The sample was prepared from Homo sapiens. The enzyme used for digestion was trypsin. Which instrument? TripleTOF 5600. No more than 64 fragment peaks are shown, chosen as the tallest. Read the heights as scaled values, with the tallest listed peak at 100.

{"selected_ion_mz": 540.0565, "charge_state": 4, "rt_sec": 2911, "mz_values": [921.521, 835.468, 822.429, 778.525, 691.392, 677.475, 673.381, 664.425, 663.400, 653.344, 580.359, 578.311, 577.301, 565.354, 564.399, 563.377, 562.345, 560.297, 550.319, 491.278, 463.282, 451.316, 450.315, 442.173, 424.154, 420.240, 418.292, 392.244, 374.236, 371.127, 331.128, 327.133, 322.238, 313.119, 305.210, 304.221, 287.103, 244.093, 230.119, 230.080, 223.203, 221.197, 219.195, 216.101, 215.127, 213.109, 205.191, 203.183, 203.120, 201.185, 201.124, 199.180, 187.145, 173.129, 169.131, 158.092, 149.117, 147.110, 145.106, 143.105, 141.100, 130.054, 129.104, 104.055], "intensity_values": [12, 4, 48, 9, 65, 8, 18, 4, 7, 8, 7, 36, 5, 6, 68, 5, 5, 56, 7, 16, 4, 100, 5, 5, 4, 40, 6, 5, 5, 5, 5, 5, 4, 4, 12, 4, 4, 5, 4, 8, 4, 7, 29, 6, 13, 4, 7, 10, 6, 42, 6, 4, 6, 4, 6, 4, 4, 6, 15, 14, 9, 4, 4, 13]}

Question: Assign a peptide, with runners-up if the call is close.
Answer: (+304.21)-DASLMVTNDGATILK(+304.21) (confidence 99%)

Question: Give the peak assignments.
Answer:
  451.316 y1
  564.399 y2
  677.475 y3
  778.525 y4
  420.240 b1
  491.278 b2
  578.311 b3
  691.392 b4
  822.429 b5
  560.297 b3-H2O
  673.381 b4-H2O
  392.244 a1
  463.282 a2
  550.319 a3
  173.129 internal SL-CO
  201.124 internal SL
  244.093 internal DGA
  104.055 M immonium
  305.210 whole tag

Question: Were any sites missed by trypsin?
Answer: There are none.

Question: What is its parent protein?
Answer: T-complex protein 1 subunit beta (CCT2, P78371), residues 58 to 72.

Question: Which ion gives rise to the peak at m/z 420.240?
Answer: m/z 420.240 is identified as b1, representing the first residue (D), charge 1+.

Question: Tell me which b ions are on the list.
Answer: b1, b2, b3, b4 and b5.